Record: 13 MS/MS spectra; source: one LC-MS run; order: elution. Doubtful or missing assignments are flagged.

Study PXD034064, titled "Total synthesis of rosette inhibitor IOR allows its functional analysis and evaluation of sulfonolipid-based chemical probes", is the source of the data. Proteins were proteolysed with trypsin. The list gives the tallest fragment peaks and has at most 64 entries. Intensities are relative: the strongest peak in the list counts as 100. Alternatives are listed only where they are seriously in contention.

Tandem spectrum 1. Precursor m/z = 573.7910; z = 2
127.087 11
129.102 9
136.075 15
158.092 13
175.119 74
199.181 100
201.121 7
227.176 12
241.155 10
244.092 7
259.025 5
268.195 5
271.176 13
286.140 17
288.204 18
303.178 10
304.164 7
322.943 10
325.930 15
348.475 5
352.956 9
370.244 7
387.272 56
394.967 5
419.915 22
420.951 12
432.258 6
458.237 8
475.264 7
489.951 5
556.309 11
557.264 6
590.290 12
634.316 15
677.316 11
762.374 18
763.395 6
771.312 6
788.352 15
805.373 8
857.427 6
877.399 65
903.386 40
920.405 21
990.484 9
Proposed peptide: IIDQSDK(+43.01)ER (fairly high, 90%)
Modifications: carbamylation on K7; Cleavages seen: 7 of 8; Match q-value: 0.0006; Source protein: Myosin (PTSG_02918, F2U3Q4); Position in protein: 236-244; Observed mass: 1145.567 Da; Stretches of unproven order: none
Fragment assignments: 199.181 = a2 | 175.119 = y1 | 903.386 = y7-NH3 | 920.405 = y7 | 788.352 = y6-NH3 | 158.092 = y1-NH3 | 227.176 = b2 | 590.290 = y4 | 677.316 = y5 | 458.237 = y3-NH3 | 805.373 = y6 | 304.164 = y2 | 475.264 = y3 | 244.092 = int. DQ

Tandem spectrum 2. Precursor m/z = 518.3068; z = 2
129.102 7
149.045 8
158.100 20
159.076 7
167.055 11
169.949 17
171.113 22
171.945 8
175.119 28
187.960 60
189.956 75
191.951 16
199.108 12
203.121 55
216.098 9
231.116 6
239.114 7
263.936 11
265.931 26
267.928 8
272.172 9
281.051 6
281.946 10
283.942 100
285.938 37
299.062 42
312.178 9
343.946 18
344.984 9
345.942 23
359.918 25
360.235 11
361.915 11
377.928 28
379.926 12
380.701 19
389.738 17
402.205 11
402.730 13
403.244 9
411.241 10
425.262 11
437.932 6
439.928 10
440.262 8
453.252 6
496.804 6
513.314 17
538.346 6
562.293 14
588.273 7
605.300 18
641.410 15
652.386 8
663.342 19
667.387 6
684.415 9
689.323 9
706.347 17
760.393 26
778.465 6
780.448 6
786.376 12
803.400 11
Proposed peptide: unknown
Observed mass: 1034.599 Da

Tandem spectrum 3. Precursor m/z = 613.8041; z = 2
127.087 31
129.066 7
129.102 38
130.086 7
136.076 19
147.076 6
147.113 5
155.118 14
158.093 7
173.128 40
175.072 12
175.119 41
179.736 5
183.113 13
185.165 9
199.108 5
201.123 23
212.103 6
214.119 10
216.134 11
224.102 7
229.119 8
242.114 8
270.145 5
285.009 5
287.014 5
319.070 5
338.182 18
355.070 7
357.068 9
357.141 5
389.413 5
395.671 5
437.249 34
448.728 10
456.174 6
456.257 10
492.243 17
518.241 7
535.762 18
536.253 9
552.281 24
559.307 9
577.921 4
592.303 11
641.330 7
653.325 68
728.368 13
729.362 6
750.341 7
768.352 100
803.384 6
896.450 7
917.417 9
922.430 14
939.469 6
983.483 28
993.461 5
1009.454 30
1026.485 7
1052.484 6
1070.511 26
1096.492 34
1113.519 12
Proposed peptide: no confident match
Observed mass: 1225.594 Da

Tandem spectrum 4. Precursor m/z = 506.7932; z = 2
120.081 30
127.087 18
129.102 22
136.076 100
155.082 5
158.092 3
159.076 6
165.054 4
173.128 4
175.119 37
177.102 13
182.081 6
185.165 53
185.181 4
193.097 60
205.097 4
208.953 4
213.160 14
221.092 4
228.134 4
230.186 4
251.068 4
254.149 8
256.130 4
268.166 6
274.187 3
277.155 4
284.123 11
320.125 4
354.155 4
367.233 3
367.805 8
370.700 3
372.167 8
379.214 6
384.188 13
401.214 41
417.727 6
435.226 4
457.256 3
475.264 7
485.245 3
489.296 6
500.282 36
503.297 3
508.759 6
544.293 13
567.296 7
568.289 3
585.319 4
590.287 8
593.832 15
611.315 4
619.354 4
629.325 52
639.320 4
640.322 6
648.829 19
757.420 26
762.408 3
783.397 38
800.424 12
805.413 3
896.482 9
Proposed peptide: VLK(+43.01)EVPER (fairly high, 90%)
Modifications: carbamylation on K3; Cleavages seen: 6 of 7; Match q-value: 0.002; Observed mass: 1011.572 Da; Stretches of unproven order: P6-E7
Fragment assignments: 185.165 = a2 | 629.325 = y5 | 401.214 = y3 | 783.397 = y6-NH3 | 175.119 = y1 | 500.282 = y4 | 213.160 = b2 | 384.188 = y3-NH3 | 800.424 = y6 | 896.482 = y7-NH3 | 611.315 = y5-H2O | 457.256 = y7 2+ | 158.092 = y1-NH3 | 367.233 = b3-NH3

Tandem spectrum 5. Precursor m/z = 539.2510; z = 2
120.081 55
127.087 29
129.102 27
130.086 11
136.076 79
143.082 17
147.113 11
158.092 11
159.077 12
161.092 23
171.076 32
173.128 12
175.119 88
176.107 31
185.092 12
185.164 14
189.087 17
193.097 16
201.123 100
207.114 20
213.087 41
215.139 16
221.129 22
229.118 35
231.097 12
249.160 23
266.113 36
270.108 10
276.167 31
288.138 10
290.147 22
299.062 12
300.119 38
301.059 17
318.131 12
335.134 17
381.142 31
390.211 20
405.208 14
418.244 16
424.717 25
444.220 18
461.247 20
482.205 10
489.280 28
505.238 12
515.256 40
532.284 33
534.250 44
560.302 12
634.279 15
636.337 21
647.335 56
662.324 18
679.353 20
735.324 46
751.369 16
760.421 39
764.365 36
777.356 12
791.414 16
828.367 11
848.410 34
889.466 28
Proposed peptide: unidentified
Observed mass: 1076.487 Da

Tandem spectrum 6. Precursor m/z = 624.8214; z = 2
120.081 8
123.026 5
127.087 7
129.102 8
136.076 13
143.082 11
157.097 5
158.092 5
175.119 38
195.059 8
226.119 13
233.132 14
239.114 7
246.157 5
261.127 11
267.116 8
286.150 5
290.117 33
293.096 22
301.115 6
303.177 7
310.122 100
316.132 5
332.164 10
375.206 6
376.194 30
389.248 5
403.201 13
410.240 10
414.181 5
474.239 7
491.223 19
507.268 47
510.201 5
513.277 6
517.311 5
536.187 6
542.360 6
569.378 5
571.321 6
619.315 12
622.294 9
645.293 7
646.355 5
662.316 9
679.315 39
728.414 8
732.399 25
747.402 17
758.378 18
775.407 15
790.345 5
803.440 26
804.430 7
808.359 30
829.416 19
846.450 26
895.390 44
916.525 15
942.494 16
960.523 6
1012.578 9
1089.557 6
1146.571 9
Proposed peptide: AAM(+15.99)LALK(+43.01)DSGGR (fairly high, 85%)
Modifications: oxidation on M3 and carbamylation on K7; Cleavages seen: 8 of 11; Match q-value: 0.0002; Source protein: Protein transport protein Sec24C (PTSG_12763, F2UK84); Position in protein: 615-626; Observed mass: 1247.628 Da; Stretches of unproven order: S9-G11
Fragment assignments: 175.119 = y1 | 290.117 = b3 | 376.194 = y4 | 846.450 = y8 | 491.223 = y5 | 829.416 = y8-NH3 | 758.378 = y7-NH3 | 942.494 = y9-NH3 | 775.407 = y7 | 226.119 = b3-CH4SO | 403.201 = b4 | 143.082 = b2 | 332.164 = int. AM(+15.99)L | 410.240 = b5-CH4SO | 662.316 = y6 | 474.239 = b5 | 645.293 = y6-NH3 | 375.206 = a4 | 158.092 = y1-NH3

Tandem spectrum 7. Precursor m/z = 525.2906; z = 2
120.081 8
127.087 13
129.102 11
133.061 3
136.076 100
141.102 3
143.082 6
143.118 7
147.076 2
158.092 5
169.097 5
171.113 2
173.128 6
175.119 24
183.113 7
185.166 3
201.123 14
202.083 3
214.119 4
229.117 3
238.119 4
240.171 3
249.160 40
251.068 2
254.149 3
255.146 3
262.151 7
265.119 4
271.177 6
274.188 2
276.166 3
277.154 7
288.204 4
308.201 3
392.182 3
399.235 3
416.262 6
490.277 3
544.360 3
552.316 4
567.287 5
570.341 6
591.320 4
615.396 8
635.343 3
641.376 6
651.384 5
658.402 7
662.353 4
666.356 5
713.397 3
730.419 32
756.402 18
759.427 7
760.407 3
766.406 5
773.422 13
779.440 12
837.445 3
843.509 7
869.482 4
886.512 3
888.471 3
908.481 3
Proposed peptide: YLDAK(+43.01)QLR (fairly high, 85%)
Modifications: carbamylation on K5; Cleavages seen: 6 of 7; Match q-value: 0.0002; Source protein: Serine/threonine-protein kinase RIO2 (PTSG_04684, F2U848); Position in protein: 11-18; Observed mass: 1048.567 Da; Stretches of unproven order: A4-K5
Fragment assignments: 136.076 = imm Y | 249.160 = a2 | 175.119 = y1 | 756.402 = y6-NH3 | 201.123 = int. LD-CO | 773.422 = y6 | 658.402 = y5 | 277.154 = b2 | 416.262 = y3 | 570.341 = y4-NH3 | 641.376 = y5-NH3 | 271.177 = y2-NH3 | 158.092 = y1-NH3 | 869.482 = y7-NH3 | 288.204 = y2 | 392.182 = b3 | 399.235 = y3-NH3 | 229.117 = int. LD | 886.512 = y7

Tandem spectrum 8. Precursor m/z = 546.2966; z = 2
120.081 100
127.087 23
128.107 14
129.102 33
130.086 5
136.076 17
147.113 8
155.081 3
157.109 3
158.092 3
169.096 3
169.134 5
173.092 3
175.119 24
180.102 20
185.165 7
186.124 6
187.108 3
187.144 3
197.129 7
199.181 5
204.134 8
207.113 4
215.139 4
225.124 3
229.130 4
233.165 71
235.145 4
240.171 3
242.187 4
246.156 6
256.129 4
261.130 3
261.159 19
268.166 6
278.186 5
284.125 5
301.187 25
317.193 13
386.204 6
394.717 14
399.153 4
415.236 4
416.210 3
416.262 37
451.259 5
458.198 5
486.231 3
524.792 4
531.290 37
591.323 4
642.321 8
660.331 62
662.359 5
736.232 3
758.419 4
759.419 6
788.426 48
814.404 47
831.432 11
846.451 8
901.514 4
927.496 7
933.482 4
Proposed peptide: unidentified
Observed mass: 1090.579 Da

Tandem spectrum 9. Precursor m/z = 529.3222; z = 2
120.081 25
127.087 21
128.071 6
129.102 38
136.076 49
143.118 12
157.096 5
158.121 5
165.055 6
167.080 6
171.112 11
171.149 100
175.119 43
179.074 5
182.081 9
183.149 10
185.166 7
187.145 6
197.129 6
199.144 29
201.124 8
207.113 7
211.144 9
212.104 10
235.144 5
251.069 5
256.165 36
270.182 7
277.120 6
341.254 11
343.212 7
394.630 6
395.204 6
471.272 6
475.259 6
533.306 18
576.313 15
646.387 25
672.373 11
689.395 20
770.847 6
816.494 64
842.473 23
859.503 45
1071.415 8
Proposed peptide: VVGLLTK(+43.01)ER (fairly high, 90%)
Modifications: carbamylation on K7; Cleavages seen: 6 of 8; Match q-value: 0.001; Source protein: Serine/threonine protein kinase (PTSG_08375, F2UJI2); Position in protein: 690-698; Observed mass: 1056.630 Da; Stretches of unproven order: K7-E8
Fragment assignments: 171.149 = a2 | 859.503 = y7 | 175.119 = y1 | 129.102 = int. VG-CO | 256.165 = b3 | 199.144 = b2 | 842.473 = y7-NH3 | 689.395 = y5 | 576.313 = y4 | 143.118 = int. GL-CO | 672.373 = y5-NH3 | 171.112 = int. GL | 270.182 = int. VGL | 475.259 = y3 | 471.272 = y8-NH3 2+ | 157.096 = int. VG

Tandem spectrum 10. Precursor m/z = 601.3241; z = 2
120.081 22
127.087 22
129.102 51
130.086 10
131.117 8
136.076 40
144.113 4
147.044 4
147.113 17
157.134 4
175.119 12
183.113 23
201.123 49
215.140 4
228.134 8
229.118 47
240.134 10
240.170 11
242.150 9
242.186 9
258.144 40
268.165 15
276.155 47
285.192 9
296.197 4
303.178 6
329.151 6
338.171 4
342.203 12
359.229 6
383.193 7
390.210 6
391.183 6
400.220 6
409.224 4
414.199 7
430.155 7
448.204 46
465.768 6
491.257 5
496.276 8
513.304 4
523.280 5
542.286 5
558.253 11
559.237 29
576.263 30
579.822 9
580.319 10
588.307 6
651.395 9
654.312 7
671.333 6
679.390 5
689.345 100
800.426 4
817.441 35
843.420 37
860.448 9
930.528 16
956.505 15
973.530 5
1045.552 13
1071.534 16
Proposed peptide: none found
Observed mass: 1200.634 Da

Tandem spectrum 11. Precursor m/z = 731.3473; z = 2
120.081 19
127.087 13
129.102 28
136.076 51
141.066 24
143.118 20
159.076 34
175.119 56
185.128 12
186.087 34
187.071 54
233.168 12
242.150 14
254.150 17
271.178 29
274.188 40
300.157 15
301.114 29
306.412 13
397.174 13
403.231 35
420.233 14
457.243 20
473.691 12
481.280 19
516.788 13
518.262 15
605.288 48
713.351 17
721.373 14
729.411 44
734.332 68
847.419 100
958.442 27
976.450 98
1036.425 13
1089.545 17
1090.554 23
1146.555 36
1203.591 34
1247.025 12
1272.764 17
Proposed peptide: ADAGGLELESDEVR at M+1 (high, 99%)
Modifications: none; Cleavages seen: 12 of 13; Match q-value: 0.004; Source protein: DIS3-like exonuclease 1 (PTSG_06376, F2UCQ8); Position in protein: 893-906; Observed mass: 1460.680 Da (M+1 peak); Stretches of unproven order: A1-D2
Fragment assignments: 847.419 = y7 | 976.450 = y8 | 734.332 = y6 | 175.119 = y1 | 187.071 = b2 | 605.288 = y5 | 274.188 = y2 | 1146.555 = y10 | 403.231 = y3 | 1203.591 = y11 | 159.076 = a2 | 186.087 = int. AGG | 301.114 = int. DAGG | 958.442 = y8-H2O | 1090.554 = y9 M+1 | 1089.545 = y9 | 300.157 = int. GLE | 518.262 = y4

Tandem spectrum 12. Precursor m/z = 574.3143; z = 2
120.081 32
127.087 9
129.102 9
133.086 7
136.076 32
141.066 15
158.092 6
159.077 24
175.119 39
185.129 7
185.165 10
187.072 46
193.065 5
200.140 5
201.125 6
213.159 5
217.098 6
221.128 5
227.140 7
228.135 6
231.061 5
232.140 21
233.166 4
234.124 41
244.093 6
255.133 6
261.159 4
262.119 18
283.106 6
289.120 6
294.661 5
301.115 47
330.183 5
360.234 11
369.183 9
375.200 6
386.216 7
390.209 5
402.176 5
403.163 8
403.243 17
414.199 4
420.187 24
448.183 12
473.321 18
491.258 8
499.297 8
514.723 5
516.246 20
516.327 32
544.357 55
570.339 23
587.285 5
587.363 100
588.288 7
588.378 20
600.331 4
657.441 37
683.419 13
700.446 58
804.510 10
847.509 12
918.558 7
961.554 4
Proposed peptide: GENFIALK(+43.01)GR (fairly high, 90%)
Modifications: carbamylation on K8; Cleavages seen: 8 of 9; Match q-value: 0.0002; Source protein: isoleucine--tRNA ligase (PTSG_12343, F2UBS1); Position in protein: 361-370; Observed mass: 1146.614 Da; Stretches of unproven order: G1-E2
Fragment assignments: 587.363 = y5 | 700.446 = y6 | 301.115 = b3 | 187.072 = b2 | 234.124 = int. NF-CO | 175.119 = y1 | 120.081 = imm F | 516.327 = y4 | 420.187 = a4 | 159.077 = a2 | 570.339 = y5-NH3 | 232.140 = y2 | 262.119 = int. NF | 403.243 = y3 | 683.419 = y6-NH3 | 448.183 = b4 | 847.509 = y7 | 499.297 = y4-NH3 | 386.216 = y3-NH3 | 185.129 = int. IA | 375.200 = int. NFI | 158.092 = y1-NH3 | 244.093 = int. EN | 283.106 = b3-H2O | 961.554 = y8 | 261.159 = int. FI | 233.166 = int. FI-CO

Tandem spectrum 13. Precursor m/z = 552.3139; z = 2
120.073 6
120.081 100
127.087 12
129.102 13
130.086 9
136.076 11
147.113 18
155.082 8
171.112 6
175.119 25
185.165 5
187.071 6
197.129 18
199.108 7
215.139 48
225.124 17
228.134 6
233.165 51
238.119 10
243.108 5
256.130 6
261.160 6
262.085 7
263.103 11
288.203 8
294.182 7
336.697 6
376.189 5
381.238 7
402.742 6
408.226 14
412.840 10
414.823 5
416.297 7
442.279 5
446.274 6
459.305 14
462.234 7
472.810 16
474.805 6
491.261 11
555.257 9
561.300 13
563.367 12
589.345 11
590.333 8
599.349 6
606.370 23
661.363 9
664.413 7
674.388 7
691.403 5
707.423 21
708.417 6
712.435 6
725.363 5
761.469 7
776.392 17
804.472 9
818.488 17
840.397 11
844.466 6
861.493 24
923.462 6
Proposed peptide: ELGPTFK(+43.01)LR (fairly high, 90%)
Modifications: carbamylation on K7; Cleavages seen: 7 of 8; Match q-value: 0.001; Source protein: SH2 domain-containing protein (PTSG_10811, F2UPZ8); Position in protein: 620-628; Observed mass: 1102.613 Da; Stretches of unproven order: E1-L2
Fragment assignments: 120.081 = imm F | 215.139 = a2 | 175.119 = y1 | 861.493 = y7 | 606.370 = y4 | 707.423 = y5 | 225.124 = b2-H2O | 459.305 = y3 | 127.087 = int. GP-CO | 589.345 = y4-NH3 | 238.119 = int. GPT-H2O | 804.472 = y6 | 288.203 = y2 | 155.082 = int. GP | 199.108 = int. PT | 256.130 = int. GPT | 402.742 = y6 2+ | 844.466 = y7-NH3 | 171.112 = int. LG | 442.279 = y3-NH3